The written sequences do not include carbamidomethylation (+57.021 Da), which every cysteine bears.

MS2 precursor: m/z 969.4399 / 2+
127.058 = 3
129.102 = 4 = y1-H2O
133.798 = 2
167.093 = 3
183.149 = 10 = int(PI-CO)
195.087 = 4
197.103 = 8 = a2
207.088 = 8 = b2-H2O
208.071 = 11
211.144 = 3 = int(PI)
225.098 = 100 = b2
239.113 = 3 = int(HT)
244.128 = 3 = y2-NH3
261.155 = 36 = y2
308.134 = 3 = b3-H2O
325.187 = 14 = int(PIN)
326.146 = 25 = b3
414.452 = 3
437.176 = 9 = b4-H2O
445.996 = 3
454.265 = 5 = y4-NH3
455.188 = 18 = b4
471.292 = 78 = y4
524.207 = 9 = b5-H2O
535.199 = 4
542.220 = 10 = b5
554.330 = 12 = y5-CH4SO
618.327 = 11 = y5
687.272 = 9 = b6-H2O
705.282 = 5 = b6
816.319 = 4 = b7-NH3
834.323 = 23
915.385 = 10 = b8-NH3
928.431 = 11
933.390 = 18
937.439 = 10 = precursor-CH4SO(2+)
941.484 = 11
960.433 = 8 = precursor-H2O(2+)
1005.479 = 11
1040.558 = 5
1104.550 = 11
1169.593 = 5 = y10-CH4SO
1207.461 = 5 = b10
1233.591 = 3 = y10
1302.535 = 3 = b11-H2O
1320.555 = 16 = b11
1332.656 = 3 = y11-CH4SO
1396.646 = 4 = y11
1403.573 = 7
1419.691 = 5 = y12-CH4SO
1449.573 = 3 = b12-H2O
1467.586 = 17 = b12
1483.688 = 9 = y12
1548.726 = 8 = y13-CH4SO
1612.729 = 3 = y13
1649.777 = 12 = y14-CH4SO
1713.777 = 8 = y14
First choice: SHTESYQVCS[+27.9949]LM[+15.9949]PINK
Probability: 90%
Next best: none
PTMs: formylation on S10 and oxidation on M12 | Chemical formula: C81H128N22O29S2 | Explained intensity: 80% | Neutral mass: 1936.865 Da

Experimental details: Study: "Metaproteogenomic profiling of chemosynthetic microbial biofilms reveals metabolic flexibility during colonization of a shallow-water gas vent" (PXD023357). Sample conditions: organism: microbial mat metagenome (Epsilon- and Gammaproteobacteria); material: filamentous microbial biofilm; setting: shallow-water marine gas vent, about 3 m depth; extract: total protein, Laemmli buffer and urea, in-gel trypsin digest; method: label-free nanoLC-MS/MS, C18, Q Exactive HF, data-dependent acquisition. Proteins were proteolysed with trypsin.